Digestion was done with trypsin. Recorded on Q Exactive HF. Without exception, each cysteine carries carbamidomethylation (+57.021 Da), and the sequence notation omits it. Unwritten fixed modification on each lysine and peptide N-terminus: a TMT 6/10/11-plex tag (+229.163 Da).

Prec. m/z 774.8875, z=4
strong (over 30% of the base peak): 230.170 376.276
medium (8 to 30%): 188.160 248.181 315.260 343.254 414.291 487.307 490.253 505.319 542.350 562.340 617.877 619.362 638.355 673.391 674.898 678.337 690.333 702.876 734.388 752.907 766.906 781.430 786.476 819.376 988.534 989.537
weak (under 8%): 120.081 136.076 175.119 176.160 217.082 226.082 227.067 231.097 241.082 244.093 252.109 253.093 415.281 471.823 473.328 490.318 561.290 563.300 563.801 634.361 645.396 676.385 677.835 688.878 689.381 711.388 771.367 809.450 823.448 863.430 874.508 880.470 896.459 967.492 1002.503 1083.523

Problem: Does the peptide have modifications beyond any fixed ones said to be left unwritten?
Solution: No, none to report.

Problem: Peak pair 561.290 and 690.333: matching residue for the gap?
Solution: With a residue mass of 129.043, glutamate (E) matches the gap of 129.043.

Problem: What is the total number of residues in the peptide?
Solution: 21 residues long.

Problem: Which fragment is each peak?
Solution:
* 376.276 = y1
* 505.319 = y2
* 562.340 = y3
* 619.362 = y4
* 734.388 = y5
* 863.430 = y6
* 490.253 = b2
* 561.290 = b3
* 690.333 = b4
* 819.376 = b5
* 638.355 = b7++
* 702.876 = b8++
* 766.906 = b9++
* 823.448 = b10++
* 880.470 = b11++
* 1002.503 = b13++
* 487.307 = y2-H2O
* 226.082 = internal-GGE-H2O
* 244.093 = internal-GGE
* 230.170 = intact tag

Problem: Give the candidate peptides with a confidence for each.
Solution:
* MEAEEVKEQINEDTEEDGGEK - 0.99
Apparently also in the isolation window: LAQMISDHNDADFEEK/3 at m/z 774.39, with b2 414.291, b3 542.350, y3 634.361, b4 673.391, y4 781.430, b5 786.476, y5 896.459, y6 967.492, b7 988.534